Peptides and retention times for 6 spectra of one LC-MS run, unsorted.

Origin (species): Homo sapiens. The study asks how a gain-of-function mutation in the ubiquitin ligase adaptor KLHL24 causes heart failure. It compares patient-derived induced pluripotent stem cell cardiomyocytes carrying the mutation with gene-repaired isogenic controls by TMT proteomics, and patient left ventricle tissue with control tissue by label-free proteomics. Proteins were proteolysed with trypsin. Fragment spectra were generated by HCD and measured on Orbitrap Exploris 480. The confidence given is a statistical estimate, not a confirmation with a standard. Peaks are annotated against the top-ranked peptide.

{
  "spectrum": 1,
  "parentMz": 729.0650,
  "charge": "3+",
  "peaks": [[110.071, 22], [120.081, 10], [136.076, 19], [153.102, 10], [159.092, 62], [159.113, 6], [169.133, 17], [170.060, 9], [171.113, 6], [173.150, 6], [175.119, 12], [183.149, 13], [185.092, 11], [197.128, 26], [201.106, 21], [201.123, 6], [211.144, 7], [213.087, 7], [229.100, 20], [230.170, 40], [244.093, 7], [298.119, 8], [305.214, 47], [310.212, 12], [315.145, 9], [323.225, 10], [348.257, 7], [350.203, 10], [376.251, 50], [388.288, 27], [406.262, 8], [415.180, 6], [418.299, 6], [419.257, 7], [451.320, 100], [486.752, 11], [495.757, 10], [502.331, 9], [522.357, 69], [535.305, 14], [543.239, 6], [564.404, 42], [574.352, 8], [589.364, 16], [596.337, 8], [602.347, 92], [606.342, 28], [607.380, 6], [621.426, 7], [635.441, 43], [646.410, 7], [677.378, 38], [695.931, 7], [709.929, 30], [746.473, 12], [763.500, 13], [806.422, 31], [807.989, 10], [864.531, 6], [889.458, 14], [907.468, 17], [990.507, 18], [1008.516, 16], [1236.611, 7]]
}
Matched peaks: 451.320 [y1], 564.404 [y2], 635.441 [y3], 763.500 [y4], 406.262 [b1], 535.305 [b2], 606.342 [b3], 677.378 [b4], 806.422 [b5], 907.468 [b6], 1008.516 [b7], 1236.611 [b9], 746.473 [y4-NH3], 889.458 [b6-H2O], 990.507 [b7-H2O], 415.180 [internal PMW], 543.239 [internal PMWQ], 159.092 [imm(W)], 305.214 [tag ion]
Best hit: (+304.21)-TEAAETTPMWQALK(+304.21)
Certainty: 0.99
Retention time: 105.8 min

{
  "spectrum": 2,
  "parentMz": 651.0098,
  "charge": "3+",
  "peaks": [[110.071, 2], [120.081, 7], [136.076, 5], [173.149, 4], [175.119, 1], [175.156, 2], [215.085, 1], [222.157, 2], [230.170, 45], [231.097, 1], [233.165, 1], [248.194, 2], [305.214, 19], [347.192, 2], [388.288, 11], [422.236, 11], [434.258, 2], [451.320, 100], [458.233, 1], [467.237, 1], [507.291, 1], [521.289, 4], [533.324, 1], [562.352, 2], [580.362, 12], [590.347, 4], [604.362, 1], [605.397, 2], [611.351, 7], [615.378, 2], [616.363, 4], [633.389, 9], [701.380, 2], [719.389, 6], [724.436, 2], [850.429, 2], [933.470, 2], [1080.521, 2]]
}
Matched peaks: 451.320 [y1], 611.351 [y2], 724.436 [y3], 434.258 [b1], 521.289 [b2], 719.389 [b4], 850.429 [b5], 1080.521 [b7], 701.380 [b4-H2O], 933.470 [b6-H2O], 590.347 [a3], 231.097 [internal TE], 120.081 [imm(F)], 305.214 [tag ion]
Best hit: (+304.21)-ESPTMTEFLC(+57.02)K(+304.21)
Certainty: 0.99
Retention time: 102.9 min

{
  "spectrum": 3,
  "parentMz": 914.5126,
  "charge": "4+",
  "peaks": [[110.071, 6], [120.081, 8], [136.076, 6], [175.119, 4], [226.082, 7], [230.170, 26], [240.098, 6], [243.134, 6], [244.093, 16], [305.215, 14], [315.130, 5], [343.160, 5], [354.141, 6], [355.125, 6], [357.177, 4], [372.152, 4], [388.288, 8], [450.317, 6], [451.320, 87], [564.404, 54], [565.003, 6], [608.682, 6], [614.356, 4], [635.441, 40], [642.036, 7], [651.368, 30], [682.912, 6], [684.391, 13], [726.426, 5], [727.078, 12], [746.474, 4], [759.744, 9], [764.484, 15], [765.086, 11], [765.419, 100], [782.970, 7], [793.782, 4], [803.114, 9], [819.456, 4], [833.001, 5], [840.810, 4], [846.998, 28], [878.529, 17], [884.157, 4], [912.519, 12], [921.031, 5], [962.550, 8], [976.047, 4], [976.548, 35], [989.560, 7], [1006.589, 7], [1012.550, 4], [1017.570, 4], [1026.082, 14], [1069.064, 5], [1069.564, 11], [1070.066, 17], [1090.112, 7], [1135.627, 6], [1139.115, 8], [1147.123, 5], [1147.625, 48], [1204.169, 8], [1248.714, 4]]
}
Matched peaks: 451.320 [y1], 564.404 [y2], 635.441 [y3], 764.484 [y4], 878.529 [y5], 1006.589 [y6], 1135.627 [y7], 1248.714 [y8], 682.912 [b6^2+], 726.426 [b7^2+], 782.970 [b8^2+], 846.998 [b9^2+], 565.003 [b9^3+], 912.519 [b10^2+], 608.682 [b10^3+], 976.548 [b11^2+], 651.368 [b11^3+], 1026.082 [b12^2+], 684.391 [b12^3+], 1090.112 [b13^2+], 727.078 [b13^3+], 1147.625 [b14^2+], 765.419 [b14^3+], 1204.169 [b15^2+], 803.114 [b15^3+], 840.810 [b16^3+], 746.474 [y4-H2O], 989.560 [y6-NH3], 1017.570 [b12-NH3^2+], 1139.115 [b14-NH3^2+], 243.134 [internal LE], 244.093 [internal QD], 315.130 [internal NEA], 343.160 [internal VQD], 354.141 [internal EQN-H2O], 357.177 [internal QDI], 372.152 [internal EQN], 305.215 [tag ion]
Best hit: (+304.21)-RVNK(+304.21)EESLQMQVQDILEQNEALK(+304.21)
Certainty: 0.99
Retention time: 115.1 min

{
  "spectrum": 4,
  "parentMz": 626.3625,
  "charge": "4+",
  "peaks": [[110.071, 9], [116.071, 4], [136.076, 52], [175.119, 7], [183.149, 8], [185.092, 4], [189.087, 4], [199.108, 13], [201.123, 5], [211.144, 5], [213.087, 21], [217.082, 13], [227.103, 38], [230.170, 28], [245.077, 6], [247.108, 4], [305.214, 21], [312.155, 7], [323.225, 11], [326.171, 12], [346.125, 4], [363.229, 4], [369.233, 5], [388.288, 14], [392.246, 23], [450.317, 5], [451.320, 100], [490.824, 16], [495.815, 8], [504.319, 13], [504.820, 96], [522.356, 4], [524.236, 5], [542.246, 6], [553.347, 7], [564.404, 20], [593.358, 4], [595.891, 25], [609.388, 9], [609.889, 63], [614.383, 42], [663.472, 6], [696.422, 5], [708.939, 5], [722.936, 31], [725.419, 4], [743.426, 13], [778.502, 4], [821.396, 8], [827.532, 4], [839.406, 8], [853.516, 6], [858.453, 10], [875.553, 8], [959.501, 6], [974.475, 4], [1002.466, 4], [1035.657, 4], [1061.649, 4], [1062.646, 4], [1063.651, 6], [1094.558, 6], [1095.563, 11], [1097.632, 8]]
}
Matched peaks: 451.320 [y1], 614.383 [y2], 743.426 [y3], 858.453 [y4], 959.501 [y5], 392.246 [b1], 504.820 [b4^2+], 553.347 [b5^2+], 609.889 [b6^2+], 722.936 [b8^2+], 725.419 [y3-H2O], 495.815 [b4-H2O^2+], 183.149 [internal PL-CO], 185.092 [internal PS], 189.087 [internal TD-CO], 199.108 [internal PE-CO], 201.123 [internal VT], 211.144 [internal PL], 217.082 [internal TD], 227.103 [internal PE], 245.077 [internal DE], 326.171 [internal PEV], 346.125 [internal TDE], 542.246 [internal PEVTD], 827.532 [internal PSK(+304.21)PL], 136.076 [imm(Y)], 305.214 [tag ion]
Best hit: (+304.21)-SPSK(+304.21)PLPEVTDEYK(+304.21)
Certainty: 0.99
Retention time: 87.7 min

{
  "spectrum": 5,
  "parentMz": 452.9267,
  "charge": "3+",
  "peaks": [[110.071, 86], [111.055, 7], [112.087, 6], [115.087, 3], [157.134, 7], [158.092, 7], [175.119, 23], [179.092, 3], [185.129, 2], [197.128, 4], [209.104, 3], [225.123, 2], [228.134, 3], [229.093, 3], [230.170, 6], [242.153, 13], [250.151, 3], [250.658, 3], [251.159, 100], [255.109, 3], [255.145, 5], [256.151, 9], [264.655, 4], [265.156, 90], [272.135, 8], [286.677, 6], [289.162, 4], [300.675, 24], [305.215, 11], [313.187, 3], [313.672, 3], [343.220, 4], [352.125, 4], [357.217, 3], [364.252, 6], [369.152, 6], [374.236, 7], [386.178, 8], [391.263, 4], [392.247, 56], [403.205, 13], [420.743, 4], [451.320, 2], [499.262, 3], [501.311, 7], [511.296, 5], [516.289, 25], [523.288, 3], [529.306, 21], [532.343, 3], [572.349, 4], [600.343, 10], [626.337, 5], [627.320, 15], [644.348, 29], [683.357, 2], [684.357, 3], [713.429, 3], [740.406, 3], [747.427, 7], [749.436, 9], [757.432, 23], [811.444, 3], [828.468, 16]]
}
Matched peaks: 175.119 [y1], 289.162 [y2], 403.205 [y3], 516.289 [y4], 644.348 [y5], 757.432 [y6], 828.468 [y7], 392.247 [b1], 529.306 [b2], 265.156 [b2^2+], 600.343 [b3], 300.675 [b3^2+], 713.429 [b4], 357.217 [b4^2+], 158.092 [y1-NH3], 272.135 [y2-NH3], 386.178 [y3-NH3], 499.262 [y4-NH3], 627.320 [y5-NH3], 740.406 [y6-NH3], 811.444 [y7-NH3], 511.296 [b2-H2O], 256.151 [b2-H2O^2+], 364.252 [a1], 501.311 [a2], 572.349 [a3], 157.134 [internal AL-CO], 185.129 [internal AL], 209.104 [internal HA], 228.134 [internal LN], 229.093 [internal NN], 313.187 [internal ALQ], 110.071 [imm(H)], 112.087 [imm(R-NH3)], 305.215 [tag ion]
Best hit: (+304.21)-SHALQLNNR
Certainty: 0.99
Retention time: 53.1 min

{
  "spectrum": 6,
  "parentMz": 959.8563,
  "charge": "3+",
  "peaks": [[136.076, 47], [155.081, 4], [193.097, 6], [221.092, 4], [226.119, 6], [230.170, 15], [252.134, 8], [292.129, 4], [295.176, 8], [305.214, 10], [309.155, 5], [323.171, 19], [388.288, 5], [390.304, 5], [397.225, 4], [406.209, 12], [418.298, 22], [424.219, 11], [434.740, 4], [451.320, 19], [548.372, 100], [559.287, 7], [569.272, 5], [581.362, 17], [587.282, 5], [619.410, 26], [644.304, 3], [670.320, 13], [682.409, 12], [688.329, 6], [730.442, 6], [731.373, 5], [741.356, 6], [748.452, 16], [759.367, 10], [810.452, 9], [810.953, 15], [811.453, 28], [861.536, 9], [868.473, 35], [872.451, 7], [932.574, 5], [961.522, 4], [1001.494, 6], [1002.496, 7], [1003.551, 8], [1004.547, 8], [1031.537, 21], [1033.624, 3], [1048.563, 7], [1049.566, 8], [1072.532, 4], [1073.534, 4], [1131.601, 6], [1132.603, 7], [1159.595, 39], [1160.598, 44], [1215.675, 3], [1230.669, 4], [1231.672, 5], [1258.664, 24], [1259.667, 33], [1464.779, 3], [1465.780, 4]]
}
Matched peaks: 451.320 [y1], 548.372 [y2], 619.410 [y3], 748.452 [y4], 861.536 [y5], 932.574 [y6], 1033.624 [y7], 810.452 [y13^2+], 418.298 [b1], 581.362 [b2], 682.409 [b3], 811.453 [b4], 868.473 [b5], 1031.537 [b6], 1159.595 [b7], 1258.664 [b8], 730.442 [y4-H2O], 390.304 [a1], 1131.601 [a7], 1230.669 [a8], 155.081 [internal PG], 193.097 [internal GY-CO], 221.092 [internal GY], 226.119 [internal PGA], 252.134 [internal PPG], 292.129 [internal YQ], 323.171 [internal PPGA], 424.219 [internal PPGAT], 587.282 [internal PPGATY], 136.076 [imm(Y)], 305.214 [tag ion], 810.953 [y13^2+ isotope], 1132.603 [a7 isotope], 1160.598 [b7 isotope], 1231.672 [a8 isotope], 1259.667 [b8 isotope]
Best hit: (+304.21)-LYTEGYQVPPGATYTAIEAPK(+304.21)
Certainty: 0.99
Retention time: 107.4 min